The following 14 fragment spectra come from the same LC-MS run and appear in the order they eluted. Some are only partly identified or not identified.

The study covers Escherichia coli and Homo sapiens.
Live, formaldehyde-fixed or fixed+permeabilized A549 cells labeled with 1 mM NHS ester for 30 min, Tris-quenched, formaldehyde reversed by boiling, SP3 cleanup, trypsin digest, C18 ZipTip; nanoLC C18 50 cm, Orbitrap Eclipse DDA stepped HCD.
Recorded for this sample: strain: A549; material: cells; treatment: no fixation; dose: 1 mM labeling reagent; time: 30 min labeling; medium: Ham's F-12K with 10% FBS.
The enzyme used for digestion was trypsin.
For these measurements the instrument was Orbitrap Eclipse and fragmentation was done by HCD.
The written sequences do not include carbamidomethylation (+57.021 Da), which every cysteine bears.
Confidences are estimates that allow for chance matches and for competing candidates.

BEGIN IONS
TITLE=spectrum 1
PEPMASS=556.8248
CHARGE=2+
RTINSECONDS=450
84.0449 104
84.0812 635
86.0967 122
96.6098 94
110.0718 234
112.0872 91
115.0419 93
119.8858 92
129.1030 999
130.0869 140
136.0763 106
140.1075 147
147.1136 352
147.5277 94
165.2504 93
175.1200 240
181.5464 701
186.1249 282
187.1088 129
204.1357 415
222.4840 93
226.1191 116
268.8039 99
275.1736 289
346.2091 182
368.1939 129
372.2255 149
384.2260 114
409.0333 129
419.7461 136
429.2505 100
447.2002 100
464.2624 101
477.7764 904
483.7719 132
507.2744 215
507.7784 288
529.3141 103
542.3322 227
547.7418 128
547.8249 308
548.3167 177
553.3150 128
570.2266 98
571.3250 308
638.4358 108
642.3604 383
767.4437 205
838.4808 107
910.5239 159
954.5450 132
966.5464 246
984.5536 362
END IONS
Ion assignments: 147.1136 = y1 | 204.1357 = y2 | 275.1736 = y3 | 346.2091 = y4 | 571.3250 = y6 | 642.3604 = y7 | 464.2624 = y9^2 | 984.5536 = y10 | 186.1249 = b2 | 542.3322 = b5 | 767.4437 = b7 | 384.2260 = b7^2 | 838.4808 = b8 | 419.7461 = b8^2 | 966.5464 = b10 | 483.7719 = b10^2 | 129.1030 = y1-18 | 130.0869 = y1-17 | 187.1088 = y2-17 | 547.8249 = precursor-18^2 | 548.3167 = precursor-17^2 | 368.1939 = internal APQA | 84.0449 = imm Q-17 | 84.0812 = imm K-17
Best hit: KGTK[Propionyl]APQAAGK
Chance of being right: 0.80
Precursor neutral mass: 1111.635 Da

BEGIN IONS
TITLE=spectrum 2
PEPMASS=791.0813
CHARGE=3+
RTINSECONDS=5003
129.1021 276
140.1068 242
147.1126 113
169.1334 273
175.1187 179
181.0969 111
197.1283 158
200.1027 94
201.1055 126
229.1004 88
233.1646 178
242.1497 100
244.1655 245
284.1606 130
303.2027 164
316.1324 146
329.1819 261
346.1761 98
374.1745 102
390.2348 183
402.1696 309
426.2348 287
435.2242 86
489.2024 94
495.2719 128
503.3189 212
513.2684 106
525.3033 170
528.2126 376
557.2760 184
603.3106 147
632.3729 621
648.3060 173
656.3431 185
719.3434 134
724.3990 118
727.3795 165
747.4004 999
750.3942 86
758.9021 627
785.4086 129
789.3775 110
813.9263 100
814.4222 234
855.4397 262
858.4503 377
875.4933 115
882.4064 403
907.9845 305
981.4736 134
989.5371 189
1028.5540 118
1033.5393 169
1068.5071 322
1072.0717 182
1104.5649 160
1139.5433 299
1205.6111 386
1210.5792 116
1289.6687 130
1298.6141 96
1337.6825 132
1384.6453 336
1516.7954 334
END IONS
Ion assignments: 175.1187 = y1 | 632.3729 = y6 | 747.4004 = y7 | 875.4933 = y8 | 989.5371 = y9 | 495.2719 = y9^2 | 1104.5649 = y10 | 1205.6111 = y11 | 603.3106 = y11^2 | 1516.7954 = y14 | 758.9021 = y14^2 | 858.4503 = y16^2 | 907.9845 = y17^2 | 1028.5540 = y19^2 | 1072.0717 = y20^2 | 229.1004 = b2 | 316.1324 = b3 | 557.2760 = b5 | 656.3431 = b6 | 727.3795 = b7 | 855.4397 = b8 | 750.3942 = y14-17^2 | 813.9263 = y15-18^2 | 814.4222 = y15-17^2 | 201.1055 = a2 | 785.4086 = precursor-17^3 | 200.1027 = internal AQ | 242.1497 = internal GK[Propionyl] | 329.1819 = internal SGK[Propionyl] | 426.2348 = internal PSGK[Propionyl] | 525.3033 = internal PSGK[Propionyl]V
Best hit: MPSGK[Propionyl]VAQPTITDNKDGTVTVR
Chance of being right: 0.85
Elemental formula: C100H171N29O35S | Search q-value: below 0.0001 | Precursor neutral mass: 2370.222 Da | Order taken from the database: M1-P2, G4-K5, P9-I11, G17-V21

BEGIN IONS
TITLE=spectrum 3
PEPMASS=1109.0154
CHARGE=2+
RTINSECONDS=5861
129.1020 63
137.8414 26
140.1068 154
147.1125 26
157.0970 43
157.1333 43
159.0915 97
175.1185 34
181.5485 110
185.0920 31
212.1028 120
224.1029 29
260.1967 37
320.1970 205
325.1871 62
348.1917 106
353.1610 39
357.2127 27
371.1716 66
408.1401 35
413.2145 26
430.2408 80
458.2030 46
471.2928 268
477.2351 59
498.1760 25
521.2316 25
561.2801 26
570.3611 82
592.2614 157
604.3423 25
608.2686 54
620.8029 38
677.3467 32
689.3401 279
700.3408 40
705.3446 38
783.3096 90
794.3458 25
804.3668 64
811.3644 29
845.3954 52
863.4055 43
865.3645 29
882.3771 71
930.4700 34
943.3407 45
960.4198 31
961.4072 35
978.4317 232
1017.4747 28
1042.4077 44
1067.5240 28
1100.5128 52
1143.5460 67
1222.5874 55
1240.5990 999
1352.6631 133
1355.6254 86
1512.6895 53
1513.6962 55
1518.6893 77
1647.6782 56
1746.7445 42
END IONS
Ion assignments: 147.1125 = y1 | 260.1967 = y2 | 471.2928 = y4 | 570.3611 = y5 | 930.4700 = y8 | 1067.5240 = y9 | 1352.6631 = y12 | 1512.6895 = y13 | 348.1917 = b2 | 477.2351 = b3 | 592.2614 = b4 | 705.3446 = b5 | 1647.6782 = b13 | 1746.7445 = b14 | 129.1020 = y1-18 | 357.2127 = y3-17 | 157.1333 = a1 | 320.1970 = a2 | 677.3467 = a5 | 1100.5128 = precursor-17^2 | 325.1871 = internal PNI | 371.1716 = internal ICP | 408.1401 = internal YED | 458.2030 = internal ICPS | 498.1760 = internal HNMD | 1513.6962 = y13 13C
Best hit: K[Propionyl]YEDICPSTHNMDVPNIK
Chance of being right: 0.90
Elemental formula: C95H149N25O32S2 | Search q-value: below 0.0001 | Precursor neutral mass: 2216.016 Da | Order taken from the database: K1-Y2, P7-T9, N11-D13, P15-N16

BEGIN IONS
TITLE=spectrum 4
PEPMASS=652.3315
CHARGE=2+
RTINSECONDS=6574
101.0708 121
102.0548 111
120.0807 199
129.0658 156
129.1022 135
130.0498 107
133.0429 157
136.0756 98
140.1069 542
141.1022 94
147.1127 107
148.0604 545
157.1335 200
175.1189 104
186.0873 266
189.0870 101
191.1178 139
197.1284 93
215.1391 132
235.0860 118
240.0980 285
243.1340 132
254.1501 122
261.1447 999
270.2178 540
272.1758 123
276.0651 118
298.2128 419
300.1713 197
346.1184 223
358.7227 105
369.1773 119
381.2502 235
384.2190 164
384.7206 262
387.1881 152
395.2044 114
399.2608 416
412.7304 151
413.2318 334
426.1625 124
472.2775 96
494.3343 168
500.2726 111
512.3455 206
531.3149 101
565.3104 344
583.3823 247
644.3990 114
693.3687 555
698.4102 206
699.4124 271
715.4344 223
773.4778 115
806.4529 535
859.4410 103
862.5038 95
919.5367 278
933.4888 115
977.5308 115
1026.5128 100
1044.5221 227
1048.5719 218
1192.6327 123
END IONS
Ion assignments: 148.0604 = y1 | 261.1447 = y2 | 298.2128 = b2 | 399.2608 = b3 | 512.3455 = b4 | 583.3823 = b5 | 698.4102 = b6 | 130.0498 = y1-18 | 243.1340 = y2-18 | 381.2502 = b3-18 | 494.3343 = b4-18 | 157.1335 = a1 | 270.2178 = a2 | 346.1184 = internal CGQ | 101.0708 = imm Q | 102.0548 = imm E | 133.0429 = imm C(cam)
Best hit: K[Propionyl]ITIADCGQLE
Chance of being right: 0.90
Elemental formula: C55H94N14O20S | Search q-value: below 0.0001 | Precursor neutral mass: 1302.648 Da | Order taken from the database: K1-I2, C7-Q9

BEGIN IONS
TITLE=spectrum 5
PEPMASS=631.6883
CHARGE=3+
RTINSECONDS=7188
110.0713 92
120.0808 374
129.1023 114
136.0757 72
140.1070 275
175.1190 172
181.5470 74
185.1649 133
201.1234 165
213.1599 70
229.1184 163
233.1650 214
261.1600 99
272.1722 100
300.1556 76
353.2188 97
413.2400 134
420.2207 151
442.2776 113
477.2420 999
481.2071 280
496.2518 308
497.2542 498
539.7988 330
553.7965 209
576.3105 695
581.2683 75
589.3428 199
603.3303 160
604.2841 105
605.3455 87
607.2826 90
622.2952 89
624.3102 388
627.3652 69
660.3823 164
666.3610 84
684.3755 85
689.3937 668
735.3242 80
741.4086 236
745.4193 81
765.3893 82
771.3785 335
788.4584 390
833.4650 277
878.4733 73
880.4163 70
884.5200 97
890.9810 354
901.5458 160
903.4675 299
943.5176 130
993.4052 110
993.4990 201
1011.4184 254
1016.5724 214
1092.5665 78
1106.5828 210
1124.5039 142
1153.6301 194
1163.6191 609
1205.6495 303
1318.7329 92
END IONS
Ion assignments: 884.5200 = y8 | 605.3455 = y11^2 | 353.2188 = b3 | 684.3755 = b6 | 129.1023 = y1-18 | 666.3610 = b6-18
Best hit: APK[Propionyl]ISMPEVDLNLKGPK
Chance of being right: 0.30
Precursor neutral mass: 1892.043 Da

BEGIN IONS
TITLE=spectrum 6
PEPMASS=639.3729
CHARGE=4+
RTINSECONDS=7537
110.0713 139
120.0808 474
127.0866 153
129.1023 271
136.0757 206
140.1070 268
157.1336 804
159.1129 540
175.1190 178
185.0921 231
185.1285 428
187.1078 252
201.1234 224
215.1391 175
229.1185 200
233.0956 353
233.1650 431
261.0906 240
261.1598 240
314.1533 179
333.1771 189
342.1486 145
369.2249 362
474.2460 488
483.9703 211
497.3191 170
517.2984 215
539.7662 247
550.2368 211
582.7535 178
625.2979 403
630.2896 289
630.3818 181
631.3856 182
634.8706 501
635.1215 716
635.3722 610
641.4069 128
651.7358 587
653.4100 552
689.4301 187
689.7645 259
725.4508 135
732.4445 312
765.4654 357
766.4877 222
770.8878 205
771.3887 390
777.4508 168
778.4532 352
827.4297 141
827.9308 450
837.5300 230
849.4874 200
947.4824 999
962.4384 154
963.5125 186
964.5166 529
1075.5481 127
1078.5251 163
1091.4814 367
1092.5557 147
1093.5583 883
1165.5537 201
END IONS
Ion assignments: 175.1190 = y1 | 369.2249 = y3 | 497.3191 = y4 | 653.4100 = y6 | 766.4877 = y7 | 837.5300 = y8 | 641.4069 = y11^2 | 725.4508 = y13^2 | 483.9703 = y13^3 | 651.7358 = y17^3 | 689.4301 = y18^3 | 732.4445 = y19^3 | 765.4654 = y20^3 | 261.0906 = b2 | 342.1486 = b3-18 | 233.0956 = a2 | 634.8706 = precursor-18^4 | 635.1215 = precursor-17^4 | 110.0713 = imm H | 120.0808 = imm F | 635.3722 = precursor-17^4 13C | 689.7645 = y18^3 13C
Best hit: EMVELPLRHPALFK[Propionyl]AIGVKPPR
Chance of being right: 0.80
Precursor neutral mass: 2553.462 Da

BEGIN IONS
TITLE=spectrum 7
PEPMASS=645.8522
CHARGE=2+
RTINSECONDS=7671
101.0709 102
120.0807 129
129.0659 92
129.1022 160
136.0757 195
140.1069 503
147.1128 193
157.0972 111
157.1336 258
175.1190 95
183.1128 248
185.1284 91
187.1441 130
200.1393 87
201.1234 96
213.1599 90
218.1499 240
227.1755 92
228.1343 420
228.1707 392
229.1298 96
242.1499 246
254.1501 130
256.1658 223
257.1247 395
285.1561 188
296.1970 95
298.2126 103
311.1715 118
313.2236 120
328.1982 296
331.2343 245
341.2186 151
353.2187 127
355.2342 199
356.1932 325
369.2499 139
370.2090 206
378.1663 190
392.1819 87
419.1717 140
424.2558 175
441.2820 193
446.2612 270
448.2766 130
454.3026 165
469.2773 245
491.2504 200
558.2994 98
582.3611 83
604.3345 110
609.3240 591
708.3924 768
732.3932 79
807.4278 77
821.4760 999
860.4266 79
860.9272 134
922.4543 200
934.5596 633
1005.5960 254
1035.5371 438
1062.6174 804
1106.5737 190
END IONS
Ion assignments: 147.1128 = y1 | 448.2766 = y4 | 807.4278 = y7 | 922.4543 = y8 | 1035.5371 = y9 | 1106.5737 = y10 | 256.1658 = b2 | 369.2499 = b3 | 129.1022 = y1-18 | 157.1336 = a1 | 228.1707 = a2
Best hit: K[Propionyl]ALDDMISTLK
Chance of being right: 0.75
Precursor neutral mass: 1289.690 Da

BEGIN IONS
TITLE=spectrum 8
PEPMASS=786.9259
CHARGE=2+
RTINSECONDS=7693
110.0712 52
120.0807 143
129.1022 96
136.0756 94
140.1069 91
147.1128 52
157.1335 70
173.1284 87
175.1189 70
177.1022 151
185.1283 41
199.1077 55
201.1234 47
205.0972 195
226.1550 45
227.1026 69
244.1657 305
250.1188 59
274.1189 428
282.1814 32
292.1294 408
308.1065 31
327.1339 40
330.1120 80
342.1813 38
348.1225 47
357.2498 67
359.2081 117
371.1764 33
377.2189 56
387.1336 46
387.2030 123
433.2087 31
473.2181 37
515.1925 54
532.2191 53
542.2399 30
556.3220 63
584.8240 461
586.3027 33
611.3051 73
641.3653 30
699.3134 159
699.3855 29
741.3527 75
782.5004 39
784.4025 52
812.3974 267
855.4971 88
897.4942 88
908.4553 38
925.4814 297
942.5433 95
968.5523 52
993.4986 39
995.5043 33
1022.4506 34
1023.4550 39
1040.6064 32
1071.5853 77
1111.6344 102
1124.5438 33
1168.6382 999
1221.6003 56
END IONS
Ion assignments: 147.1128 = y1 | 244.1657 = y2 | 357.2498 = y3 | 942.5433 = y7 | 1071.5853 = y8 | 1168.6382 = y9 | 584.8240 = y9^2 | 641.3653 = y10^2 | 205.0972 = b2 | 292.1294 = b3 | 129.1022 = y1-18 | 226.1550 = y2-18 | 274.1189 = b3-18 | 387.2030 = b4-18 | 177.1022 = a2 | 173.1284 = internal SI-28 | 199.1077 = internal PE-28 | 201.1234 = internal SI | 227.1026 = internal PE | 387.1336 = internal PEC | 473.2181 = internal CQK[Propionyl] | 515.1925 = internal PECQ | 586.3027 = internal CQK[Propionyl]L | 699.3134 = internal PECQK[Propionyl] | 812.3974 = internal PECQK[Propionyl]L | 120.0807 = imm F
Best hit: GFSIPECQK[Propionyl]LLPK
Chance of being right: 0.90
Elemental formula: C72H117N17O20S | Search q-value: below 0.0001 | Precursor neutral mass: 1571.837 Da | Order taken from the database: G1-F2, C7-L10

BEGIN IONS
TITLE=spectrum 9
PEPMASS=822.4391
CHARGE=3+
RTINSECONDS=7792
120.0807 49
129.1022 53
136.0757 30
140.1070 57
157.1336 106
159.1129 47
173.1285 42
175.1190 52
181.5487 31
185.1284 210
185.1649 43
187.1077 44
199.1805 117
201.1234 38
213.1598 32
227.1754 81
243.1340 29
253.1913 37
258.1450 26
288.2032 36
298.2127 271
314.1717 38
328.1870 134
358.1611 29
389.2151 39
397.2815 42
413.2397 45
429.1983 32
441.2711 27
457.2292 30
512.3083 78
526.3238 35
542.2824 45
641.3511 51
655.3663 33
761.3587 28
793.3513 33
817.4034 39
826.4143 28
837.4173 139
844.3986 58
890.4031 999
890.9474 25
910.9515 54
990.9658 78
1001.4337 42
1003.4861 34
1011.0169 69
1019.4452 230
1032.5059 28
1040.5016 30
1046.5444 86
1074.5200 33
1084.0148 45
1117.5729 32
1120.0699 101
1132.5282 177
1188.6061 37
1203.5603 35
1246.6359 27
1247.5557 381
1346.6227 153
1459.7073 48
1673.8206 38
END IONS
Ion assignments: 826.4143 = y14^2 | 1011.0169 = y17^2 | 1046.5444 = y18^2 | 1120.0699 = y19^2 | 227.1754 = b2 | 129.1022 = y1-18 | 258.1450 = y2-17 | 761.3587 = y13-17^2 | 199.1805 = a2 | 120.0807 = imm F | 136.0757 = imm Y
Best hit: LIFAGK[Propionyl]QLEDGRTLSDYNIQK
Chance of being right: 0.35
Precursor neutral mass: 2464.295 Da

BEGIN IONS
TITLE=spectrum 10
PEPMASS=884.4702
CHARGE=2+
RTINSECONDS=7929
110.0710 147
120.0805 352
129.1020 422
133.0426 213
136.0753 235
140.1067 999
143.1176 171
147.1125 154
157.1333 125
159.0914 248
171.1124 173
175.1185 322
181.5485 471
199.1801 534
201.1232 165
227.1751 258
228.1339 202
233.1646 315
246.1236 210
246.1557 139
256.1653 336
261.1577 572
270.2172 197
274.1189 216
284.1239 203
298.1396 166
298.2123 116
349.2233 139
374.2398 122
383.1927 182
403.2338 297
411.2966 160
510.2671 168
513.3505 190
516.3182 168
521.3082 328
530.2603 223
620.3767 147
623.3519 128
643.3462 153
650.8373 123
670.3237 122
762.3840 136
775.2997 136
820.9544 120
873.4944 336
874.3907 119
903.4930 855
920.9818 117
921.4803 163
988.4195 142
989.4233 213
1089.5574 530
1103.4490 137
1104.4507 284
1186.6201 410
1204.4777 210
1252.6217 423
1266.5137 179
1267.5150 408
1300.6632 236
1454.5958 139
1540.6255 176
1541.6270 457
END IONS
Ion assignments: 147.1125 = y1 | 374.2398 = y3 | 521.3082 = y4 | 620.3767 = y5 | 903.4930 = y8 | 1089.5574 = y10 | 1252.6217 = y11 | 261.1577 = b2 | 516.3182 = b4 | 510.2671 = b9^2 | 129.1020 = y1-18 | 233.1646 = a2 | 284.1239 = internal GEP | 383.1927 = internal PGEV | 403.2338 = internal FAK[Propionyl] | 530.2603 = internal PGEVF | 643.3462 = internal PGEVFI | 120.0805 = imm F | 136.0753 = imm Y
Best hit: LFAK[Propionyl]YGEPGEVFINK
Chance of being right: 0.90
Elemental formula: C85H126N18O23 | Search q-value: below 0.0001 | Precursor neutral mass: 1766.926 Da | Order taken from the database: L1-F2, A3-K4, G6-E7, P8-G9, I13-N14

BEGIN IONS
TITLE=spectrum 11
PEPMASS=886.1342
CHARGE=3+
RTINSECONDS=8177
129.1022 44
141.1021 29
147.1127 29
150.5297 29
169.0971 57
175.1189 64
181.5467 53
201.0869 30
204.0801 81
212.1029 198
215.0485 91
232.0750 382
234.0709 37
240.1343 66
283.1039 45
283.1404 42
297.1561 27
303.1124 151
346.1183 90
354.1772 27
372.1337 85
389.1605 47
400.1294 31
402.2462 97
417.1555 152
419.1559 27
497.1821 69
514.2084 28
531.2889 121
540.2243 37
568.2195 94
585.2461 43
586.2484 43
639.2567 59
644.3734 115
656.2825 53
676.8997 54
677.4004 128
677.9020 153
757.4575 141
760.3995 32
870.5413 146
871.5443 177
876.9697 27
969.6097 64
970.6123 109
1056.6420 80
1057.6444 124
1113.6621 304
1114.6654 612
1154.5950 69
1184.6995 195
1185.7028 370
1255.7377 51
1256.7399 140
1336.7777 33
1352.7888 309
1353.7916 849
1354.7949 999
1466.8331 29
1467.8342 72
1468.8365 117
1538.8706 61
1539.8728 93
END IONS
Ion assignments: none
Best hit: unidentified
Precursor neutral mass: 2655.381 Da

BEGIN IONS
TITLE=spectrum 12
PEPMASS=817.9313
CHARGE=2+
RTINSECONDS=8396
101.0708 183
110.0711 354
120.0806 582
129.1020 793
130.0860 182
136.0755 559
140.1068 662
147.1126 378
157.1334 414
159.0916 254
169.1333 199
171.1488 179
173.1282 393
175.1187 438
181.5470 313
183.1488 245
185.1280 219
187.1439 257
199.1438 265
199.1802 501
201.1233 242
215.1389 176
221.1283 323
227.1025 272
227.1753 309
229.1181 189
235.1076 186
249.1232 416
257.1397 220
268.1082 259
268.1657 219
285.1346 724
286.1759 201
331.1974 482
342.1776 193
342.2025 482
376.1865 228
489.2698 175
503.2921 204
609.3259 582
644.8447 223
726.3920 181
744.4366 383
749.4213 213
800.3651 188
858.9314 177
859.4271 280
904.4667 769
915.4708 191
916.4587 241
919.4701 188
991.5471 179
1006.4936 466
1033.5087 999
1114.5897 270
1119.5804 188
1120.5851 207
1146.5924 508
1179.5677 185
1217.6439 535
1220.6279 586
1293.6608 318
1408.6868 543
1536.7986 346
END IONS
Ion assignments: 175.1187 = y1 | 503.2921 = y4 | 744.4366 = y6 | 904.4667 = y7 | 1033.5087 = y8 | 1146.5924 = y9 | 1293.6608 = y10 | 1408.6868 = y11 | 227.1753 = b2 | 342.2025 = b3 | 489.2698 = b4 | 199.1802 = a2 | 376.1865 = internal IDF | 120.0806 = imm F
Best hit: LIDFLECGK[Propionyl]TNLR
Chance of being right: 0.90
Elemental formula: C72H119N19O22S | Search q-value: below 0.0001 | Precursor neutral mass: 1633.848 Da | Order taken from the database: G8-K9, T10-L12

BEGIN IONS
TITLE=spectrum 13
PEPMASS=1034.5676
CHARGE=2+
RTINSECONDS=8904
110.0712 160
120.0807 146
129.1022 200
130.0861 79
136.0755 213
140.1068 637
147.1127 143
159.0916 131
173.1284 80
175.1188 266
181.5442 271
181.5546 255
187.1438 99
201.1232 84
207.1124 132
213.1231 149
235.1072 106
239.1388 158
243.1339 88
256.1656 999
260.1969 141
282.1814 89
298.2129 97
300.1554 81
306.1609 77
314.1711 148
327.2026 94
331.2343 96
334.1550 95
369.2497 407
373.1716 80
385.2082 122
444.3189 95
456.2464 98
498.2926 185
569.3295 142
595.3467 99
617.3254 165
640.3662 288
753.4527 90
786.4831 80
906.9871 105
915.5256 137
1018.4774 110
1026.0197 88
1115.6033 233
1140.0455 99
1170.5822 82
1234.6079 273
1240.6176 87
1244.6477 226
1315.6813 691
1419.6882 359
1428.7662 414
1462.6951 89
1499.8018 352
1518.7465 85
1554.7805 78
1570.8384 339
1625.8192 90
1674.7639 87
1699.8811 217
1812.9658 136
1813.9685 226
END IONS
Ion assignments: 147.1127 = y1 | 260.1969 = y2 | 331.2343 = y3 | 444.3189 = y4 | 786.4831 = y7 | 915.5256 = y8 | 1115.6033 = y10 | 1244.6477 = y11 | 1315.6813 = y12 | 1428.7662 = y13 | 1499.8018 = y14 | 1570.8384 = y15 | 1699.8811 = y16 | 1812.9658 = y17 | 906.9871 = y17^2 | 256.1656 = b2 | 369.2497 = b3 | 498.2926 = b4 | 569.3295 = b5 | 640.3662 = b6 | 753.4527 = b7 | 129.1022 = y1-18 | 130.0861 = y1-17 | 239.1388 = b2-17 | 243.1339 = internal LE | 298.2129 = internal K[Propionyl]L | 300.1554 = internal GEL | 314.1711 = internal LEA | 327.2026 = internal AAIA | 385.2082 = internal LEAA | 1813.9685 = y17 13C
Best hit: AK[Propionyl]LEAAIAEAEERGELALK
Chance of being right: 0.90
Elemental formula: C90H154N24O31 | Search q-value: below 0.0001 | Precursor neutral mass: 2067.121 Da | Order taken from the database: A1-K2, A10-E11, R13-E15

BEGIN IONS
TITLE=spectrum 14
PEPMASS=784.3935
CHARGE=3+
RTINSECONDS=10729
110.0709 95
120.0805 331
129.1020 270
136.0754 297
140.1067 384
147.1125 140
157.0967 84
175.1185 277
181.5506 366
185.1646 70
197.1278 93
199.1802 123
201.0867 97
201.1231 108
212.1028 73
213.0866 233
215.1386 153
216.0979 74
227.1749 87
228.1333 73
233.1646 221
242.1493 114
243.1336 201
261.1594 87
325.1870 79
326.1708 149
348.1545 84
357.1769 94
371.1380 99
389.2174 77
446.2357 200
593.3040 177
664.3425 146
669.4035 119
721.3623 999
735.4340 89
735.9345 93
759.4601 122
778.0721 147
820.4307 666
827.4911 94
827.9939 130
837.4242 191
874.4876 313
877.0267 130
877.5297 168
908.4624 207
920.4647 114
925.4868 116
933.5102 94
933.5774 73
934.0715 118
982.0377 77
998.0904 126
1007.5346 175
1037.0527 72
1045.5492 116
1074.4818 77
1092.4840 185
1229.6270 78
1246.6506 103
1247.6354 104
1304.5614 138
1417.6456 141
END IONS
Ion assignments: 147.1125 = y1 | 759.4601 = y7 | 874.4876 = y8 | 1246.6506 = y12 | 201.0867 = b2 | 348.1545 = b3 | 129.1020 = y1-18 | 1229.6270 = y12-17 | 120.0805 = imm F
Best hit: EAFLNTEDK[Propionyl]GDSLDSVEALIK selected as M+1
Chance of being right: 0.40
Precursor neutral mass: 2350.159 Da (M+1 peak)